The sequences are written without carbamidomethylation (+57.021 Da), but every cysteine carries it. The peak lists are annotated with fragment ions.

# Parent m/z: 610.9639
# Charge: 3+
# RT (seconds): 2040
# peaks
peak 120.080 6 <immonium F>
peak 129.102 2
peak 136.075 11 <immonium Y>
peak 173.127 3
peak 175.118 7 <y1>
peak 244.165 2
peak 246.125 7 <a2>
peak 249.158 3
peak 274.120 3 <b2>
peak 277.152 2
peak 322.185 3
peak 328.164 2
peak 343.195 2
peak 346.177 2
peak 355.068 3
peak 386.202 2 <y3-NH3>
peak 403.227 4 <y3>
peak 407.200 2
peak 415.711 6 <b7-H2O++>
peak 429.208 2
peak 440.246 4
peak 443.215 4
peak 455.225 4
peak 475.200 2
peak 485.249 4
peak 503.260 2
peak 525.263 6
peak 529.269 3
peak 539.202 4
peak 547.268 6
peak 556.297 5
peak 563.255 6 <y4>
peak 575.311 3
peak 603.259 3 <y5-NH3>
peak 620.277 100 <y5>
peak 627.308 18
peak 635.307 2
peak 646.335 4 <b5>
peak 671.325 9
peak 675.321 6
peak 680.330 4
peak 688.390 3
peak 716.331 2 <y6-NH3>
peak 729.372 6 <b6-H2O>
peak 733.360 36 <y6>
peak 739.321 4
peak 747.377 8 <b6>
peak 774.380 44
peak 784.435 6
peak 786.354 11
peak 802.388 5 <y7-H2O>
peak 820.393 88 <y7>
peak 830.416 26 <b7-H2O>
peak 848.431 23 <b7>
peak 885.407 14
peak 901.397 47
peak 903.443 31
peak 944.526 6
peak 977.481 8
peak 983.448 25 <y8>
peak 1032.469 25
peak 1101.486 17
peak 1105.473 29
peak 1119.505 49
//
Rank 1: CLKPFTTYSLGCLDR
Est. probability: 99%
PTMs: only the fixed ones
Calculated mass: 1829.8804 Da
Precursor mass error: -5.8 ppm
Share of listed intensity explained: 48%
Protein match: Uncharacterized protein (PPAR00522_LOCUS1802, A0A7S0UKM7)
Protein positions: 171-185
Measured neutral mass: 1829.870 Da

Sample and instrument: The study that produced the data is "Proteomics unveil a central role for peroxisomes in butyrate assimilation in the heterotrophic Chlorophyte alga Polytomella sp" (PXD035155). The sample comes from Polytomella sp. SAG 198.80. Sample conditions: strain: SAG 198.80; material: cells; medium: HAP medium with acetate (1 gC/L); time: exponential growth phase. The protein sample was treated with trypsin for digestion. MS used: Q Exactive HF.